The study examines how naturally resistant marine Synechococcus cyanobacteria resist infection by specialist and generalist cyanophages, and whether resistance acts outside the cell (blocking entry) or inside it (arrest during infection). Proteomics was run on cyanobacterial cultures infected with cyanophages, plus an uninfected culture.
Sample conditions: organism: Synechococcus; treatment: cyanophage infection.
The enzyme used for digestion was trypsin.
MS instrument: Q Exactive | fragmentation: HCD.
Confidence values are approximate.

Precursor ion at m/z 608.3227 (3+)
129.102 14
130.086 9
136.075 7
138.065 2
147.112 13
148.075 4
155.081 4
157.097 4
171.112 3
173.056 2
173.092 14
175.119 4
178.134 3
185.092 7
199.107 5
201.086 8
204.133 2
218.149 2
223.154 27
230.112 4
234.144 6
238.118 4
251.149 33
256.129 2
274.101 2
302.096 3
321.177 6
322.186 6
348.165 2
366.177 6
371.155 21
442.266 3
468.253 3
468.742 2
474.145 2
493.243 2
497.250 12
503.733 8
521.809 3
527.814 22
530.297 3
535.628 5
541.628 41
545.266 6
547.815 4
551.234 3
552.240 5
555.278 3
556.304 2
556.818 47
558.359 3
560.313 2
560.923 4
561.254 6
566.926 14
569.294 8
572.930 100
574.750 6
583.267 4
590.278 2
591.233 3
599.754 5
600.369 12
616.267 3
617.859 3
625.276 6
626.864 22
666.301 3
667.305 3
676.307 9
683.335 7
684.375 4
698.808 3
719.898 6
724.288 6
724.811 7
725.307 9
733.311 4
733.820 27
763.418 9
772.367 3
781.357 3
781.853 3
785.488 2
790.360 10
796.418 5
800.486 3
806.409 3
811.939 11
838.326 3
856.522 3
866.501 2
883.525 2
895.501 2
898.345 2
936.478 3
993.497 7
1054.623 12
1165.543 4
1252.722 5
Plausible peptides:
- AEPSADPTPTAK[Carbamidomethyl]PAATLK	fairly high
Chemical formula: C79H131N21O28 | Monoisotopic mass: 1821.9472 Da | Explained intensity: 27% | Order not fixed by the main ion series: A1-E2, P7-T8, P9-T10, P13-L17
Fragment annotation:
y1-18: 129.102
y1-17: 130.086
y1: 147.112
a2: 173.092
b2: 201.086
y10^2: 527.814
y16^3: 541.628
y6: 600.369
y12-18^2: 617.859
y12^2: 626.864
y13^2: 684.375
y14^2: 719.898
y15^2: 763.418
y7: 785.488
y16^2: 811.939
y8: 856.522
y10: 1054.623
y12: 1252.722